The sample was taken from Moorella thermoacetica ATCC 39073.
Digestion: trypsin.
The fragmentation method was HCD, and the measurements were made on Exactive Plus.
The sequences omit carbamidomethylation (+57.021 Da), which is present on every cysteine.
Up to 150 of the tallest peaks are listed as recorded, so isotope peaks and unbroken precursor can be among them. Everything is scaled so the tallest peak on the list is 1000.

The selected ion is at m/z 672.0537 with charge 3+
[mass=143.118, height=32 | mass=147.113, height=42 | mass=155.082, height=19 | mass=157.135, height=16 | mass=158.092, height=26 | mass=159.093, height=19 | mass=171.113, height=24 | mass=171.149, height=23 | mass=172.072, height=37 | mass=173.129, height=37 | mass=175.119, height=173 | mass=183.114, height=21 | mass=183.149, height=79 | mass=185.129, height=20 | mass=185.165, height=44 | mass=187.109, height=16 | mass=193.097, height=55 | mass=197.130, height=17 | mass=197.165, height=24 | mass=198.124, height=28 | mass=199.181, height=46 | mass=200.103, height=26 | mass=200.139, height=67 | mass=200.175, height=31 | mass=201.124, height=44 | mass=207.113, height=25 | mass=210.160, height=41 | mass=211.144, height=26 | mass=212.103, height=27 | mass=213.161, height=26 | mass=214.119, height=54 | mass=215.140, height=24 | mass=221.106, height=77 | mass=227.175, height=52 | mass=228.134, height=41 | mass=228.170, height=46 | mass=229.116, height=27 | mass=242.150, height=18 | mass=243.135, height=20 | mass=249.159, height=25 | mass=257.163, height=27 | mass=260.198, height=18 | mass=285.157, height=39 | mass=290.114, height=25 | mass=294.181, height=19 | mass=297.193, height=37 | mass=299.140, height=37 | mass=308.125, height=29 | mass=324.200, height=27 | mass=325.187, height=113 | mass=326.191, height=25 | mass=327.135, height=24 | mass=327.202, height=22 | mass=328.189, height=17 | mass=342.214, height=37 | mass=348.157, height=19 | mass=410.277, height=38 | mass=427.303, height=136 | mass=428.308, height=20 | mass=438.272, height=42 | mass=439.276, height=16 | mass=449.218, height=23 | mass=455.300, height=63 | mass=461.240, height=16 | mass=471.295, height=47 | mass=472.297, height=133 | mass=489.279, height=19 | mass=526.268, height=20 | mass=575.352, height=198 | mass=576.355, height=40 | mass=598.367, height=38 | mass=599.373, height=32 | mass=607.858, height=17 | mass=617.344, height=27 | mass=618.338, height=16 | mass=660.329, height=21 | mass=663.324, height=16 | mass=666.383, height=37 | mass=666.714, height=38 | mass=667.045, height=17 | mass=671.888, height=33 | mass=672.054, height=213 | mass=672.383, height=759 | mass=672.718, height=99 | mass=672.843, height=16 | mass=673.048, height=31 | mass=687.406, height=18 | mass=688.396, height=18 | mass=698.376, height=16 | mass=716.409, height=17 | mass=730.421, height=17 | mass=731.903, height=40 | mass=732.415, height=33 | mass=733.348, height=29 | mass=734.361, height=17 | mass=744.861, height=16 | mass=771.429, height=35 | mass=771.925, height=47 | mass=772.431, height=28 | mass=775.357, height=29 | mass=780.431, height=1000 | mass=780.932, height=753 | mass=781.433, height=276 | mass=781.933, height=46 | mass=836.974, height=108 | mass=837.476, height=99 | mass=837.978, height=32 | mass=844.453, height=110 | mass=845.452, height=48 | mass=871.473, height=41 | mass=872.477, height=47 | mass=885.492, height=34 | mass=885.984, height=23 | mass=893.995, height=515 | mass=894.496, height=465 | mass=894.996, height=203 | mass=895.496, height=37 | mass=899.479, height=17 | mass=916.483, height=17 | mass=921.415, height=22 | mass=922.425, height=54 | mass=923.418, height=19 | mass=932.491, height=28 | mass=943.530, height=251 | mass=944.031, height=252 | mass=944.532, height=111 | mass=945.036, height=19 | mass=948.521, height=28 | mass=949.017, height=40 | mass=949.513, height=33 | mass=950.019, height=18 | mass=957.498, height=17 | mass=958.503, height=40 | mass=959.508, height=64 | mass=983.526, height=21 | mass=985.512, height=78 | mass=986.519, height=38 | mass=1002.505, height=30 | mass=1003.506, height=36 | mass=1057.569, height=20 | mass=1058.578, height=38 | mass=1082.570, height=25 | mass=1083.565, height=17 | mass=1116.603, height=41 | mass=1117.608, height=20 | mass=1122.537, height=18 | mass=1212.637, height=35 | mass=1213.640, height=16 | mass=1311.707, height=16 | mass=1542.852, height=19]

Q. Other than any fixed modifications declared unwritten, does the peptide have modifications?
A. No modification to report.

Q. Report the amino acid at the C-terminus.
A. Arginine, i.e. R.

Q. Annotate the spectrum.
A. 175.12 y1 +R, 575.35 y5, 844.45 y8 +PGD, 688.40 y12²⁺, 731.90 y13²⁺ +S, 780.43 y14²⁺ +P, 836.97 y15²⁺ +I, 894.00 y16²⁺ +N, 943.53 y17²⁺ +V, 228.17 b2 +KV, 342.21 b3 +N, 455.30 b4 +I, 158.09 y1-NH3, 257.16 y2-NH3, 983.53 y9-NH3, 771.43 y14-H2O²⁺, 771.93 y14-NH3²⁺, 210.16 b2-H2O, 211.14 b2-NH3, 324.20 b3-H2O, 325.19 b3-NH3, 438.27 b4-NH3, 200.18 a2, 427.30 a4, 666.38 precursor-NH3³⁺, 672.05 precursor³⁺, 155.08 internal PG, 173.13 internal IS-CO, 183.11 internal IS-H2O, 185.17 internal LV-CO, 187.11 internal SV, 197.13 internal TI-H2O, 200.14 internal NI-CO, 201.12 internal IS, 213.16 internal LV, 214.12 internal VN, 215.14 internal TI, 228.13 internal NI, 327.20 internal VNI, 348.16 internal PSY, 461.24 internal IPSY, 716.41 internal PSYLVR, 326.19 b3-NH3 iso1, 428.31 a4 iso1, 439.28 b4-NH3 iso1, 576.36 y5 iso1, 666.71 precursor-NH3³⁺ iso1, 667.05 precursor-NH3³⁺ iso2, 772.43 y14-NH3²⁺ iso1, 780.93 y14²⁺ iso1, 781.43 y14²⁺ iso2, 781.93 y14²⁺ iso3, 837.48 y15²⁺ iso1, 837.98 y15²⁺ iso2, 845.45 y8 iso1, 894.50 y16²⁺ iso1, 895.00 y16²⁺ iso2, 895.50 y16²⁺ iso3, 944.03 y17²⁺ iso1, 944.53 y17²⁺ iso2, 945.04 y17²⁺ iso3

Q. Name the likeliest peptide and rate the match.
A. KVNIPSYLVRPGDTISVR [confident]